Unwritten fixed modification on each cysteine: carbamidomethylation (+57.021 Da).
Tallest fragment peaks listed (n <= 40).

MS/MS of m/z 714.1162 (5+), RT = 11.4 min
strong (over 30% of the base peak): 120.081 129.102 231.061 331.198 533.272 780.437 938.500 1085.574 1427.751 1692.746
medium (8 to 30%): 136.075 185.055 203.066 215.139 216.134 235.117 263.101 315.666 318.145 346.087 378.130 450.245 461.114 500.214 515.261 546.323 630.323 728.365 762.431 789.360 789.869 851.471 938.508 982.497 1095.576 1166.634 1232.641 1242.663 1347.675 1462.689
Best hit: KSPYGPPPTGLFDDDDGDDDDDFFSAPHSKPSK [99%]
Theoretical neutral mass: 3565.5434 Da | Explained intensity: 80% | Backbone bonds with an ion: 17 of 32 | Precursor neutral mass: 3565.545 Da | Residues the ladder does not order: K1-S2, P3-G5, P7-G10, D13-D18, P27-H28, S29-K30, P31-K33
Labelled peaks: F immonium (120.081), y1-H2O (129.102), Y immonium (136.075), int. DD-CO (203.066), b2 (216.134), int. DD (231.061), int. PH (235.117), int. FD (263.101), b6++ (315.666), int. PYG (318.145), y3 (331.198), int. DDD (346.087), int. FDD (378.130), int. PHSK (450.245), int. DDDD (461.114), b5-H2O (515.261), b5 (533.272), y5 (546.323), b6 (630.323), y7-H2O (762.431), y7 (780.437), y14++ (789.360), y14++ isotope (789.869), y8 (851.471), y9 (938.508), b10 (982.497), y10 (1085.574), b11 (1095.576), y11 (1232.641), b12 (1242.663), y12 (1347.675), y13 (1462.689), y15 (1692.746)

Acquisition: Protease used: trypsin. Analysis was carried out on Orbitrap Fusion Lumos.